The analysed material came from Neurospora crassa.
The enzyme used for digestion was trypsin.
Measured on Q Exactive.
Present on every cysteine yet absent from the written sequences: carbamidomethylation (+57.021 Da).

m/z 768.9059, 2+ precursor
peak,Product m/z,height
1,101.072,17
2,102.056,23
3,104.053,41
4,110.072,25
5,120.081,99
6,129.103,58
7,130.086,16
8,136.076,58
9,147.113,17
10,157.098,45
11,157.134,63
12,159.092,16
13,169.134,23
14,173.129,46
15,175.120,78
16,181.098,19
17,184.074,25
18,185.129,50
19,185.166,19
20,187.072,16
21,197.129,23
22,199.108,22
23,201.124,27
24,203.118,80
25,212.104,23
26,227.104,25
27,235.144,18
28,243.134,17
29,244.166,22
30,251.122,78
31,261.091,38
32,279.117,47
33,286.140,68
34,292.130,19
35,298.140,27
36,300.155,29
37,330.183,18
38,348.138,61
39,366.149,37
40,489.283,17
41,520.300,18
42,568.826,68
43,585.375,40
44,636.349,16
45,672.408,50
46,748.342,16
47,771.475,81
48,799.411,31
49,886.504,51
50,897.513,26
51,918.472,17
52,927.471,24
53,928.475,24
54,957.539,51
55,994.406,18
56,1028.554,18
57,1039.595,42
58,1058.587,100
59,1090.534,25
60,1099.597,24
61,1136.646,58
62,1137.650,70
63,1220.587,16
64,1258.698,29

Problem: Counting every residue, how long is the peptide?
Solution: Residues: 14.

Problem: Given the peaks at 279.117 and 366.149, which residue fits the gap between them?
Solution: The interval measures 87.032 and matches serine (S), residue mass 87.032.

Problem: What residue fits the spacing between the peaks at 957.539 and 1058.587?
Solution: The gap equals 101.048 and corresponds to threonine (T), which has a residue mass of 101.048.

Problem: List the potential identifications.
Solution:
* FMSITADVSPTVIR - firm

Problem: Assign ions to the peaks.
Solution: 175.120 [y1] | 585.375 [y5] | 672.408 [y6] | 771.475 [y7] | 886.504 [y8] | 957.539 [y9] | 1058.587 [y10] | 1258.698 [y12] | 279.117 [b2] | 366.149 [b3] | 348.138 [b3-H2O] | 748.342 [b7-H2O] | 251.122 [a2] | 286.140 [internal ADV] | 104.053 [M immonium] | 120.081 [F immonium]

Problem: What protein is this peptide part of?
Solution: HTH CENPB-type domain-containing protein (NCU06592, Q7S9S3), residues 198 to 211.